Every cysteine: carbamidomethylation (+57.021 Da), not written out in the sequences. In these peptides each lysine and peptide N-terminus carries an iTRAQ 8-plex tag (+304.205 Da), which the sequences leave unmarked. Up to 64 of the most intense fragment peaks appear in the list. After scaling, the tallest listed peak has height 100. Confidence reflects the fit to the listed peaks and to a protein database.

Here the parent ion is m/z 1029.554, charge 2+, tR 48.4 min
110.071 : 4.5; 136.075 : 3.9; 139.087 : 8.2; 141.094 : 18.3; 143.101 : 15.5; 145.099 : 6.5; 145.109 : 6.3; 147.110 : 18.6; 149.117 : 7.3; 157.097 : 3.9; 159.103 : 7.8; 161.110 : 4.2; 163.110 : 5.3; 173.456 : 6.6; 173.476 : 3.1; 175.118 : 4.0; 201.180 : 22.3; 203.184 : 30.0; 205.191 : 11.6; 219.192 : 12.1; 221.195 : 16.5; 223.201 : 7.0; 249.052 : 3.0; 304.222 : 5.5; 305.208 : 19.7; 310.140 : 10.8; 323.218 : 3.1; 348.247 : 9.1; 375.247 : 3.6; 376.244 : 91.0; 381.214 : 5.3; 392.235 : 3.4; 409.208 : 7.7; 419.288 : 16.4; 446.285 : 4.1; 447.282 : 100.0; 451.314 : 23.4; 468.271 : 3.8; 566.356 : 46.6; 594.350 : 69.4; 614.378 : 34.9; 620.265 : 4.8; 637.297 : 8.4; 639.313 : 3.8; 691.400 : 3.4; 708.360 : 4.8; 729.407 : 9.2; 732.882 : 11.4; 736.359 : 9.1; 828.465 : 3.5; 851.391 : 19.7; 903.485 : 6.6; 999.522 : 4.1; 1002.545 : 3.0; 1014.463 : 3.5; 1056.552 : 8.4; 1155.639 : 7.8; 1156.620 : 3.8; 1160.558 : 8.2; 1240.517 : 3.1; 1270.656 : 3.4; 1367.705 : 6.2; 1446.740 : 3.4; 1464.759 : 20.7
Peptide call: AAFPPDVGGNVDYK [99%]
Mods: only the fixed ones
Bond coverage: 12 of 13
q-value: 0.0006
Observed mass: 2057.093 Da
Termini: one end was not made by the enzyme
Residues whose order the peaks leave open: G9-N10
Assigned peaks:
451.314 y1
614.378 y2
729.407 y3
828.465 y4
999.522 y6
1056.552 y7
1155.639 y8
1270.656 y9
1367.705 y10
1464.759 y11
732.882 y11^2
376.244 b1
447.282 b2
594.350 b3
691.400 b4
903.485 b6
1002.545 b7
1446.740 y11-18
348.247 a1
419.288 a2
566.356 a3
157.097 int VG
310.140 int PPD
136.075 imm. Y
305.208 cleaved tag

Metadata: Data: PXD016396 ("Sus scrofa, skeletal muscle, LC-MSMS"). The biological material was derived from Sus scrofa domesticus. Sample conditions: run type: fraction series; strain: Duroc x Landrace x Large White crossbred; material: longissimus dorsi skeletal muscle; multiplexed diets: control (1.31% lysine), lysine deficiency (0.83% lysine), lysine rescue, pooled reference; fraction: 14. The digest was prepared with trypsin. How were the spectra acquired? On Orbitrap Fusion, using HCD.